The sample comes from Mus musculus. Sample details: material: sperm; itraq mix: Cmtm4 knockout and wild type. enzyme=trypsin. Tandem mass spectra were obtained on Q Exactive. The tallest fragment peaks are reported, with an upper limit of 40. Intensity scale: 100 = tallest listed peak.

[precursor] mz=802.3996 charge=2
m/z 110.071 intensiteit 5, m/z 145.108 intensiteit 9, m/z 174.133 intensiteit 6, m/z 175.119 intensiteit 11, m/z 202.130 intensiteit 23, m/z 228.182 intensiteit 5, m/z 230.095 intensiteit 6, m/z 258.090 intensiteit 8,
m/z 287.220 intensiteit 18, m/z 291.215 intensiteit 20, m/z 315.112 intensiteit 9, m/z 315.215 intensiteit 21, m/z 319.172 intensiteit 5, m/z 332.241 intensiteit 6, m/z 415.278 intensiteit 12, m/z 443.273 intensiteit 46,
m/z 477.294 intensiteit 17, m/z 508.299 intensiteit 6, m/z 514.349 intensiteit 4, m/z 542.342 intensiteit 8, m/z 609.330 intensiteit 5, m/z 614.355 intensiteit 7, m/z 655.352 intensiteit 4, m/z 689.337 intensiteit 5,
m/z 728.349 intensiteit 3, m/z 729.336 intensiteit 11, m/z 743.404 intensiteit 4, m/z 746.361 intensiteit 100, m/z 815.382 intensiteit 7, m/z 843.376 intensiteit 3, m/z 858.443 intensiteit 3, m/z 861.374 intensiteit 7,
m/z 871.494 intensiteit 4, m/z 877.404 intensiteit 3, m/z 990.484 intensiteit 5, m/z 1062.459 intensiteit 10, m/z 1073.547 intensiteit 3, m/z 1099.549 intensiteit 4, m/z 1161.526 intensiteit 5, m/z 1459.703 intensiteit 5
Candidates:
- [+144.1021]-GIQVSNN[+0.9840]GPC[+57.0215]LGSR (confidence 0.99)
Error: -3.7 ppm
Intensity explained: 74%
Cleavages seen: 8 of 13
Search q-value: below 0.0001
Precursor neutral mass: 1602.785 Da
Explained peaks: 145.108 cleaved tag, 174.133 a1, 175.119 y1, 202.130 b1, 230.095 PC[+57.0215]-CO internal, 258.090 PC[+57.0215] internal, 287.220 a2, 315.112 GPC[+57.0215] internal, 315.215 b2, 319.172 y3, 415.278 a3, 443.273 b3, 514.349 a4, 542.342 b4, 689.337 y6, 728.349 y7-H2O, 729.336 y7-NH3, 746.361 y7, 843.376 y8-H2O, 858.443 b7, 1062.459 y10, 1161.526 y11